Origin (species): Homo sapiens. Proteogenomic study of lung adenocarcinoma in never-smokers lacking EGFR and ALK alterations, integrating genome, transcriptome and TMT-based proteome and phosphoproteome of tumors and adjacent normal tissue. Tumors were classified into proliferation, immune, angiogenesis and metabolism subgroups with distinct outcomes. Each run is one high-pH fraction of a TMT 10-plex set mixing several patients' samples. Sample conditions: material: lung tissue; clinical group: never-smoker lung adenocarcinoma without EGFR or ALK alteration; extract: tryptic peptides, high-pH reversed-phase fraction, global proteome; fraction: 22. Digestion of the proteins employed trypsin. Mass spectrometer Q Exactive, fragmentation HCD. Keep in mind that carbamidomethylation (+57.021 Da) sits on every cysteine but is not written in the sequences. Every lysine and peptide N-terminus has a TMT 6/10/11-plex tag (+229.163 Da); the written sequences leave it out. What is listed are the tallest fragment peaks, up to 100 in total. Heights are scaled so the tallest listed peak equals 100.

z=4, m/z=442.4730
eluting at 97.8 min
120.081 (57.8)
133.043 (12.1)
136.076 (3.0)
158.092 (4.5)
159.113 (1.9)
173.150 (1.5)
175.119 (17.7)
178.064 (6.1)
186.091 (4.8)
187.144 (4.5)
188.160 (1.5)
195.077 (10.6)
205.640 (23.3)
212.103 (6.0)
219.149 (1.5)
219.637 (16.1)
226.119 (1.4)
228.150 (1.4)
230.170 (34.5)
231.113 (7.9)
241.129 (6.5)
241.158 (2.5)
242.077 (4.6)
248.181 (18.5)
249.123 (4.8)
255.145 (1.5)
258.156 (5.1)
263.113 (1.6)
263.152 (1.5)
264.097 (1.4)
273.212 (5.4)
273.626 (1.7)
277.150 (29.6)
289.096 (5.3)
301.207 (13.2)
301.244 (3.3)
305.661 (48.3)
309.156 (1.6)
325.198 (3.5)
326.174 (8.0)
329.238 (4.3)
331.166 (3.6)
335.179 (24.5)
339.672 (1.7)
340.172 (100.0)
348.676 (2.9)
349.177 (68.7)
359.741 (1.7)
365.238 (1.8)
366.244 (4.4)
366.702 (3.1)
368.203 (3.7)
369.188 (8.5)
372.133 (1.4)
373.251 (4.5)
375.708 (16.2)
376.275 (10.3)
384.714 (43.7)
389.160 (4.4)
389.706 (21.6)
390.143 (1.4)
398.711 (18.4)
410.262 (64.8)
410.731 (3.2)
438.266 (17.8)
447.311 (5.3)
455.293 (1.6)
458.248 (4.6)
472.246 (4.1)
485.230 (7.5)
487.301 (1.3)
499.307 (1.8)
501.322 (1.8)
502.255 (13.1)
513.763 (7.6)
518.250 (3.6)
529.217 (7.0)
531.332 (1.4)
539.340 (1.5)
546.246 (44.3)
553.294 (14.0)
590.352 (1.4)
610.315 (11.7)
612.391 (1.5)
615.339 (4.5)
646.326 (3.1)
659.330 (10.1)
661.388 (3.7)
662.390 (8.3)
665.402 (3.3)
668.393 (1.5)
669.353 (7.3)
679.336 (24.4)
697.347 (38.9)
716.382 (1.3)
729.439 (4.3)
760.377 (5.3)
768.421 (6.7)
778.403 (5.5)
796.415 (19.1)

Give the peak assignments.
* 175.119 = y1
* 301.207 = b1
* 438.266 = b2
* 219.637 = b2^2
* 553.294 = b3
* 277.150 = b3^2
* 610.315 = b4
* 305.661 = b4^2
* 697.347 = b5
* 349.177 = b5^2
* 796.415 = b6
* 398.711 = b6^2
* 472.246 = b7^2
* 659.330 = b10^2
* 158.092 = y1-NH3
* 258.156 = y2-CH4SO
* 546.246 = y4-CH4SO
* 760.377 = y6-CH4SO
* 679.336 = b5-H2O
* 340.172 = b5-H2O^2
* 778.403 = b6-H2O
* 389.706 = b6-H2O^2
* 513.763 = b8-H2O^2
* 273.212 = a1
* 669.353 = a5
* 768.421 = a6
* 231.113 = FT-H2O internal
* 249.123 = FT internal
* 289.096 = CQ internal
* 120.081 = imm(F)
* 133.043 = imm(C(cam))
* 230.170 = intact tag

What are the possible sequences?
{"AHDGSVFTLCQM(+15.99)R": "90%"}

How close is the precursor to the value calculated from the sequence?
The error is +10.5 ppm relative to the theoretical m/z of 442.4683.